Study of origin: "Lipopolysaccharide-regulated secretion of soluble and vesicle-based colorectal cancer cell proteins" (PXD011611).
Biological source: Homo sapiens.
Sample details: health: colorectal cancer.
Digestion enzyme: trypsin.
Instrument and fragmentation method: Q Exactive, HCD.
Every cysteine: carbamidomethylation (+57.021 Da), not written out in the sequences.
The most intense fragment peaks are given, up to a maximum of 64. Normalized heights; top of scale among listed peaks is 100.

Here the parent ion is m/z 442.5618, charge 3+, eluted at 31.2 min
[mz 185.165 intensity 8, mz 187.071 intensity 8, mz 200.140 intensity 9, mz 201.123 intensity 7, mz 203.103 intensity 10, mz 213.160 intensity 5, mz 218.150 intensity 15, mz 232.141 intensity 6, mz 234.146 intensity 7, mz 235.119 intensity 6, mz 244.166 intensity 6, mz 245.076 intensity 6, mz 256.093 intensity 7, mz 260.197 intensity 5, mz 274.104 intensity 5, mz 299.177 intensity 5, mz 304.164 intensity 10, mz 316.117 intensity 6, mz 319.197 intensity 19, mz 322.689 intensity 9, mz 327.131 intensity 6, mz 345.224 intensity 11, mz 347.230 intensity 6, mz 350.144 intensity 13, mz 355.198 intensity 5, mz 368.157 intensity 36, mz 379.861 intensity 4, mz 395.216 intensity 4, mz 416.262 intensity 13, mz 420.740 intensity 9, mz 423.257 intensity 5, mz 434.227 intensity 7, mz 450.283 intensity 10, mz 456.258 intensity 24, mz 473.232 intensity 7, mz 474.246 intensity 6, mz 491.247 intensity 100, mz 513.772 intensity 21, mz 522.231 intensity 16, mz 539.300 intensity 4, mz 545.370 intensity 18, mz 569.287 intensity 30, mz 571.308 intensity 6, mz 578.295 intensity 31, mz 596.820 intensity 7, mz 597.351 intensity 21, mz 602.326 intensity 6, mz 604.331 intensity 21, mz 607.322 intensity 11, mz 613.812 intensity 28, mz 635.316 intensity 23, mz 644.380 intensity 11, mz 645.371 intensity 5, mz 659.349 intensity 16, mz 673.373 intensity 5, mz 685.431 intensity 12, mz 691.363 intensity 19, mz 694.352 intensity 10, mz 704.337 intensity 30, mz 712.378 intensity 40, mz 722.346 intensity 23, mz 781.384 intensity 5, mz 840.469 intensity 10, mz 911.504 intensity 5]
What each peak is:
218.150	y2 +AK
319.197	y3 +T
434.227	y4 +D
491.247	y5 +G
604.331	y6 +I
691.363	y7 +S
368.157	b3 +SE[Methyl]H
522.231	b5 +PG
635.316	b6 +L
722.346	b7 +S
200.140	y2-H2O
201.123	y2-NH3
473.232	y5-H2O
350.144	b3-H2O
704.337	b7-H2O
203.103	a2
607.322	a6
694.352	a7
235.119	internal-HP
256.093	internal-GDT-H2O
274.104	internal-GDT
355.198	internal-PGLS
Rank 1: SE[Methyl]HPGLSIGDTAK
Match probability: 85%
Could also be: other 15%
Modified residues: methylation on E2; Precursor mass error: +1.0 ppm; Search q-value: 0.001; Source protein: High mobility group protein B2 (HMGB2, P26583); Taxon: Homo sapiens; Measured neutral mass: 1324.664 Da; Residues whose order the peaks leave open: S1-H3, P4-G5, A12-K13